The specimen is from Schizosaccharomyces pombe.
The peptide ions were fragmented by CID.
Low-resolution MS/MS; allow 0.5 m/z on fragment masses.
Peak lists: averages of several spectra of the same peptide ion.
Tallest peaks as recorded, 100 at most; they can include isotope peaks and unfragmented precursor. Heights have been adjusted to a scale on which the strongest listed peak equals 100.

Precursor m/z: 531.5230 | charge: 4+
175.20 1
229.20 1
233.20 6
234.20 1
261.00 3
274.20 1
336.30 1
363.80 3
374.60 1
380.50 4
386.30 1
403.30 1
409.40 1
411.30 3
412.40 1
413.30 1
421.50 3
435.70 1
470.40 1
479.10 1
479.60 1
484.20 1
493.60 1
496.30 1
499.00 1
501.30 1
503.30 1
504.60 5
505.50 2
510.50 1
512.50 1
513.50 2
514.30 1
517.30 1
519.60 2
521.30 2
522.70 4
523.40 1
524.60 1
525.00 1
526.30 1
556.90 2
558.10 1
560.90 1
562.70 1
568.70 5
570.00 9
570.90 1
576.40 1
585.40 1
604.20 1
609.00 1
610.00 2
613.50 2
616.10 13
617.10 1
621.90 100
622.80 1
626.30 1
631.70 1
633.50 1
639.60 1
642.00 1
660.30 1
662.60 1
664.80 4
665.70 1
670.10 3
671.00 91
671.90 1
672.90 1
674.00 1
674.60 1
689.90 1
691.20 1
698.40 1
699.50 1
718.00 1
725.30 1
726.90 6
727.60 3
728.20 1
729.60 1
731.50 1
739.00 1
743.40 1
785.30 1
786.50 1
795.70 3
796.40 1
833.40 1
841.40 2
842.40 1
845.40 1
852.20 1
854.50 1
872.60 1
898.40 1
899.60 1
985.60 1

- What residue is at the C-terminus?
  R (arginine).

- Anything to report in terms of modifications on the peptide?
  Affirmative: carbamidomethylation on C3.

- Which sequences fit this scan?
  IFC[Carbamidomethyl]LHGGLSPSIDSLDHVR (secure)

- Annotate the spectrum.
  621.90 y_17 3+, 671.00 y_18 3+, 616.10 y_17-NH3 3+ or y_17-H2O 3+, 570.00 y_10 2+, 726.90 y_14 2+, 233.20 a_2, 380.50 y_10 3+, 795.70 y_15 2+, 411.30 y_3, 363.80 y_6 2+, 670.10 y_12 2+, 261.00 b_2, 613.50 y_11 2+, 841.40 y_7, 412.40 y_3 isotope, 842.40 y_7 isotope

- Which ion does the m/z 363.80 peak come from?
  The peak at m/z 363.80 is y_6 2+: the last 6 residues (SLDHVR), charge 2+.

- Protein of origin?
  Major serine/threonine-protein phosphatase PP2A-2 catalytic subunit (ppa2, P23636), residues 176 to 194.

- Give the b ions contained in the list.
  b2.